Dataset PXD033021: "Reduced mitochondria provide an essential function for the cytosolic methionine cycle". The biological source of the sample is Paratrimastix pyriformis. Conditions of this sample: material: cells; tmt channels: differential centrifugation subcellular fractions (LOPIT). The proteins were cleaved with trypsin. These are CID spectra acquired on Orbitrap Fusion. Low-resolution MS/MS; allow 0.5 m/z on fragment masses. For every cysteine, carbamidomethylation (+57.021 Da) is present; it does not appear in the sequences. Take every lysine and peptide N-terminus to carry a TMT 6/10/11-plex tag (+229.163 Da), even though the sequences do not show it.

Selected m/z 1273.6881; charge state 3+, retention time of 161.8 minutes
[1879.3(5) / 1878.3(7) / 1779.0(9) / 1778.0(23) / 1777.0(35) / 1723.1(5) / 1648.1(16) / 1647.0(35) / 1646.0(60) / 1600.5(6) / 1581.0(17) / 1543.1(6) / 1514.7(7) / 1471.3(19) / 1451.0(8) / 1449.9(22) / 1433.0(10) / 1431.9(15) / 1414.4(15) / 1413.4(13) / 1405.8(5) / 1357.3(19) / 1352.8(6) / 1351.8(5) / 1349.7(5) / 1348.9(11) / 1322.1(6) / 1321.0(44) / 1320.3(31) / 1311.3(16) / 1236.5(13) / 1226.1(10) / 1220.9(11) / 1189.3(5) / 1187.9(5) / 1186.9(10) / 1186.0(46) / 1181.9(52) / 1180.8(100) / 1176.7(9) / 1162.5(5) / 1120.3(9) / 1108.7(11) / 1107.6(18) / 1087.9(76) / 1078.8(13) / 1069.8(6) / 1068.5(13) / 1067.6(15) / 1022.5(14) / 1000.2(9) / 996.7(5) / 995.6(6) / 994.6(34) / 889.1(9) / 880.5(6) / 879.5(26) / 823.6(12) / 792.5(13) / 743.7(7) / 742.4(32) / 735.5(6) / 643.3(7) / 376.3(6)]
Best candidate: FHEVPEVIPATPVPAQTPVTQMLIDSGLMDK
Assignment confidence: 99%
Mods: only the fixed ones | Chemical formula: C167[13C]8H282N38[15N]2O50S2 | Calculated mass: 3818.0404 Da | Precursor mass error: +0.5 ppm | Intensity explained: 75% | Cleavages seen: 16 of 30 | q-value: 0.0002 | From protein: Fe-hydrogenase (PAPYR_6388, A0ABQ8UFD4) | Organism: Paratrimastix pyriformis | Observed mass: 3818.042 Da | Stretches of unproven order: F1-E3, P5-V7, P9-A10, P12-V13, P14-T17, P18-V19, T20-Q21, M22-L23, L28-D30
Peak assignments:
  376.3 y1
  643.3 b3
  735.5 y4
  742.4 b4
  792.5 y5
  823.6 b13²⁺
  879.5 y6
  880.5 y6 isotope
  889.1 y14²⁺
  994.6 y7
  995.6 y7 isotope
  1022.5 b17²⁺
  1067.6 b7
  1078.8 y18-H2O²⁺
  1087.9 y18²⁺
  1107.6 y8
  1108.7 y8 isotope
  1120.3 b19²⁺
  1176.7 y20-H2O²⁺
  1180.8 b8
  1181.9 b8 isotope
  1186.0 y20²⁺
  1236.5 y21²⁺
  1311.3 y23-H2O²⁺
  1320.3 y23²⁺
  1348.9 b10
  1351.8 y10
  1413.4 b24²⁺
  1431.9 b11-H2O
  1433.0 b11-H2O isotope
  1449.9 b11
  1451.0 b11 isotope
  1543.1 b27²⁺
  1646.0 b13
  1647.0 b13 isotope
  1777.0 y14
  1778.0 y14 isotope